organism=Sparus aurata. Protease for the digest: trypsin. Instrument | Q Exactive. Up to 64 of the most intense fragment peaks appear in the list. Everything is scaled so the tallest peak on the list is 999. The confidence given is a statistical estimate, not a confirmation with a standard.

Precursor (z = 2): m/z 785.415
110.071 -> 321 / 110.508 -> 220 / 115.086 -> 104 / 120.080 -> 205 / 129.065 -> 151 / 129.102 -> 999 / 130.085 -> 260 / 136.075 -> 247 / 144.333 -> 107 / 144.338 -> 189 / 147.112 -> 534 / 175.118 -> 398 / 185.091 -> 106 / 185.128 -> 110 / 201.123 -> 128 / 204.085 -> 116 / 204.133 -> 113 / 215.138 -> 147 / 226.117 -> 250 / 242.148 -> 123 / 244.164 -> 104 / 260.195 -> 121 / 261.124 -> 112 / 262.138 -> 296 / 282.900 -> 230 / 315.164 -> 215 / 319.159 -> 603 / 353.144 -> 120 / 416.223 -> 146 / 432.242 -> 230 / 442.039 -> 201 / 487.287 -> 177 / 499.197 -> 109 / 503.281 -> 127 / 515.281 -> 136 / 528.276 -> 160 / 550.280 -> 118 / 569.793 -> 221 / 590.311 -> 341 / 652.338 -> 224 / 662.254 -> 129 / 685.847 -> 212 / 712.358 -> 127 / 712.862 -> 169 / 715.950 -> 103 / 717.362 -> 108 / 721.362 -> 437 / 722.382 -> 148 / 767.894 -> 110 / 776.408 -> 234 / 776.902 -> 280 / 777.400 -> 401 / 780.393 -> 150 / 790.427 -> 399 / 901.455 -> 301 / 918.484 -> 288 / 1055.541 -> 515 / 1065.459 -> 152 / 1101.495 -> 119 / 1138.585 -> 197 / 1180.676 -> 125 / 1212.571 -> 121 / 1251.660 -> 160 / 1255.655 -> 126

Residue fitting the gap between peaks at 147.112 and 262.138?
Taking the difference yields 115.026, in agreement with aspartate (D), residue mass 115.027.

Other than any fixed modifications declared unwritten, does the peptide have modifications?
No, nothing to report.

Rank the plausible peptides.
KADSLHQSLSALGDK
Posterior probability: 0.99

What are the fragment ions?
110.071 is imm(H) | 129.102 is y(1)-H2O | 130.085 is y(1)-NH3 | 147.112 is y(1) | 185.128 is int AL | 201.123 is int SL | 242.148 is int ALG | 262.138 is y(2) | 315.164 is b(3) | 319.159 is y(3) | 432.242 is y(4) | 487.287 is a(5) | 503.281 is y(5) | 515.281 is b(5) | 528.276 is y(10)²⁺ | 569.793 is b(11)²⁺ | 590.311 is y(6) | 652.338 is b(6) | 685.847 is y(13)²⁺ | 712.358 is b(14)²⁺ | 712.862 is b(14)²⁺ iso1 | 721.362 is y(14)²⁺ | 776.408 is precursor-H2O²⁺ | 776.902 is precursor-NH3²⁺ | 777.400 is precursor-NH3²⁺ iso1 | 780.393 is b(7) | 790.427 is y(8) | 901.455 is y(9)-NH3 | 918.484 is y(9) | 1055.541 is y(10) | 1138.585 is b(11) | 1251.660 is b(12) | 1255.655 is y(12)

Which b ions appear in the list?
b3, b5, b6, b7, b11, b12 and b14.

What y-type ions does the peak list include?
y1, y2, y3, y4, y5, y6, y8, y9, y10, y12, y13 and y14.

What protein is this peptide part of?
Alanine--tRNA ligase (AARS, A0A671VHR4), residues 774 to 788.